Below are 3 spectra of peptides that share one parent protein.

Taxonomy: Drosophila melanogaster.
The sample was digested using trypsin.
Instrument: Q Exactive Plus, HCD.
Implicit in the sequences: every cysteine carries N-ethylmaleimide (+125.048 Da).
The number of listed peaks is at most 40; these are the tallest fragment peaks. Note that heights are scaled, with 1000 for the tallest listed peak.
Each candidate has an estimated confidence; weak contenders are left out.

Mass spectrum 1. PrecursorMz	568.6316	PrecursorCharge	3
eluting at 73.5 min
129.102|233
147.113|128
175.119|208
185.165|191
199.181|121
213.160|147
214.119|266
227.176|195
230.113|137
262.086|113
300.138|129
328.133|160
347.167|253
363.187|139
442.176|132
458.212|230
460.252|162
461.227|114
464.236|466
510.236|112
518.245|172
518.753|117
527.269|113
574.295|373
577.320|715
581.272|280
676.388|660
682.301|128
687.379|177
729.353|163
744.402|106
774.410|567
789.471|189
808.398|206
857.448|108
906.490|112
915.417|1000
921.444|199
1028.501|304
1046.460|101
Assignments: 147.113 -> y(1), 363.187 -> y(3), 464.236 -> y(4), 577.320 -> y(5), 676.388 -> y(6), 789.471 -> y(7), 729.353 -> b(6), 915.417 -> b(8), 458.212 -> b(8)^2, 1028.501 -> b(9), 129.102 -> y(1)-H2O, 185.165 -> int IV-CO, 213.160 -> int IV
Candidate: VQRETDGEIVITSEK (prob. 99%)

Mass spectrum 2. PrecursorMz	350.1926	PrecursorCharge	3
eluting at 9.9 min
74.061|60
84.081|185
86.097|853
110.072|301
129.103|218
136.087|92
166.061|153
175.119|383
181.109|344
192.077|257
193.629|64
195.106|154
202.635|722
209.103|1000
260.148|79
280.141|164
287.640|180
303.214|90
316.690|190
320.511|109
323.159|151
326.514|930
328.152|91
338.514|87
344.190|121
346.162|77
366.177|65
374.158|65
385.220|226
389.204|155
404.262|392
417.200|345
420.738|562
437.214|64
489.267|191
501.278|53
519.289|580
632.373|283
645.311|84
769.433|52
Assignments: 175.119 -> y(1), 303.214 -> y(2), 404.262 -> y(3), 202.635 -> y(3)^2, 519.289 -> y(4), 260.148 -> y(4)^2, 632.373 -> y(5), 316.690 -> y(5)^2, 769.433 -> y(6), 385.220 -> y(6)^2, 420.738 -> y(7)^2, 489.267 -> y(8)^2, 326.514 -> y(8)^3, 209.103 -> b(2), 280.141 -> b(3), 417.200 -> b(4), 645.311 -> b(6), 323.159 -> b(6)^2, 193.629 -> y(3)-H2O^2, 501.278 -> y(4)-H2O, 181.109 -> a(2), 389.204 -> a(4), 344.190 -> precursor-H2O^3, 346.162 -> int HAH, 366.177 -> int HID, 437.214 -> int AHID, 74.061 -> Imm-T, 84.081 -> Imm-K-NH3, 86.097 -> Imm-L/I, 110.072 -> Imm-H
Candidate: AHAHIDTKR (prob. 99%)

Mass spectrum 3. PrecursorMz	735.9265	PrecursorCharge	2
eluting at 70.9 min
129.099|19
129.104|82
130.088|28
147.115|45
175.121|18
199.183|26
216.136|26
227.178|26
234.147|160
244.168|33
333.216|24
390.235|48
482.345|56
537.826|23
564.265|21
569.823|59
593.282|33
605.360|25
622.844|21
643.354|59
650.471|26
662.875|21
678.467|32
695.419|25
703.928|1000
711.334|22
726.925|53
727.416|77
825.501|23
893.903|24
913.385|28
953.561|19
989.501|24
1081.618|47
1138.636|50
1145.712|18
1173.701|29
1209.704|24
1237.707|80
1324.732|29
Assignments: 147.115 -> y(1), 234.147 -> y(2), 333.216 -> y(3), 390.235 -> y(4), 989.501 -> y(9), 622.844 -> y(11)^2, 227.178 -> b(2), 482.345 -> b(4), 678.467 -> b(6), 825.501 -> b(7), 953.561 -> b(8), 1081.618 -> b(9), 1138.636 -> b(10), 569.823 -> b(10)^2, 1237.707 -> b(11), 1324.732 -> b(12), 662.875 -> b(12)^2, 129.104 -> y(1)-H2O, 130.088 -> y(1)-NH3, 216.136 -> y(2)-H2O, 199.183 -> a(2), 650.471 -> a(6), 703.928 -> precursor-CH4SO^2, 726.925 -> precursor-H2O^2, 727.416 -> precursor-NH3^2
Candidate: LLVRPVM[Oxidation]QQGVSK (prob. 99%)

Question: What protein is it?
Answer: Glucosidase II subunit alpha (GCS2alpha, Q7KMM4).

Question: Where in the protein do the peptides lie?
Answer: VQRETDGEIVITSEK (118-132), AHAHIDTKR (652-660), LLVRPVMQQGVSK (729-741).

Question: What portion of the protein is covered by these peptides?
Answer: 37/924 residues (4%).